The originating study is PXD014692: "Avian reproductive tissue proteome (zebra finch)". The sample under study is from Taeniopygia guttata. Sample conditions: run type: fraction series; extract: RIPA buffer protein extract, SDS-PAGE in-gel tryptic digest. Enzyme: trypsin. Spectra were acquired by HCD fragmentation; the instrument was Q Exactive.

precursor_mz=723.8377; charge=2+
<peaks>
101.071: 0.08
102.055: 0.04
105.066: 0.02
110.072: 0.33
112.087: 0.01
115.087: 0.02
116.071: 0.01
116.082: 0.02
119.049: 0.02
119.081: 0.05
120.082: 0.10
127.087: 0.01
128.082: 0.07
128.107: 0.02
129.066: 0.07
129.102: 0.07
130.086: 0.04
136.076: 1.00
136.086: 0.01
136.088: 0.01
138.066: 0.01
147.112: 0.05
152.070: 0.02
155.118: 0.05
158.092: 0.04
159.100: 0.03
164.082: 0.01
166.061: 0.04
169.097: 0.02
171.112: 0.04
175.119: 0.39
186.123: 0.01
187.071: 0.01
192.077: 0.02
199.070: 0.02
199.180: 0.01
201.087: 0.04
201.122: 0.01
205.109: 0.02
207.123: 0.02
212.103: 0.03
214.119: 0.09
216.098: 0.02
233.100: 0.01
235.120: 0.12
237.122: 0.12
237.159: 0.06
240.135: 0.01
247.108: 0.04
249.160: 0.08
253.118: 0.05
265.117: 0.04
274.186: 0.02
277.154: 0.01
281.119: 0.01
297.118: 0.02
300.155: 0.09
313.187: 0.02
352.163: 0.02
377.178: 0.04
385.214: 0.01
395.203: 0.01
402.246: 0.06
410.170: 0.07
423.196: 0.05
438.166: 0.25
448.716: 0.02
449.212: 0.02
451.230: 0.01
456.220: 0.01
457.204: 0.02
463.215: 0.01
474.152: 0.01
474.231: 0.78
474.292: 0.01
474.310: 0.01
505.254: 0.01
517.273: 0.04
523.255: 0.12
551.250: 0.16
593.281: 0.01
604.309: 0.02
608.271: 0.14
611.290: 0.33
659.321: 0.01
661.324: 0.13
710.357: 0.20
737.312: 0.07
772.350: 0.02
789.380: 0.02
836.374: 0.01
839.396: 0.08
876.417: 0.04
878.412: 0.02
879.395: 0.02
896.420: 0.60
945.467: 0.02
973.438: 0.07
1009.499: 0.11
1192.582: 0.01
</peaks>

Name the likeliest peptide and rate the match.
[Gln->pyro-Glu]-QYYIGEVHPSDR
ID confidence: 99%

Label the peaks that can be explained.
* 175.119 = y1
* 377.178 = y3
* 474.231 = y4
* 611.290 = y5
* 710.357 = y6
* 839.396 = y7
* 896.420 = y8
* 448.716 = y8^2+
* 1009.499 = y9
* 505.254 = y9^2+
* 438.166 = b3
* 551.250 = b4
* 608.271 = b5
* 737.312 = b6
* 836.374 = b7
* 973.438 = b8
* 158.092 = y1-NH3
* 456.220 = y4-H2O
* 457.204 = y4-NH3
* 593.281 = y5-H2O
* 878.412 = y8-H2O
* 879.395 = y8-NH3
* 659.321 = y11-H2O^2+
* 247.108 = a2
* 410.170 = a3
* 523.255 = a4
* 171.112 = internal-IG
* 187.071 = internal-GE
* 207.123 = internal-HP-CO
* 235.120 = internal-HP
* 249.160 = internal-YI-CO
* 277.154 = internal-YI
* 300.155 = internal-IGE
* 423.196 = internal-GEVH
* 463.215 = internal-YIGE
* 101.071 = imm. Q
* 102.055 = imm. E
* 110.072 = imm. H
* 112.087 = imm. R-NH3
* 136.076 = imm. Y

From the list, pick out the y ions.
y1, y3, y4, y5, y6, y7, y8 and y9.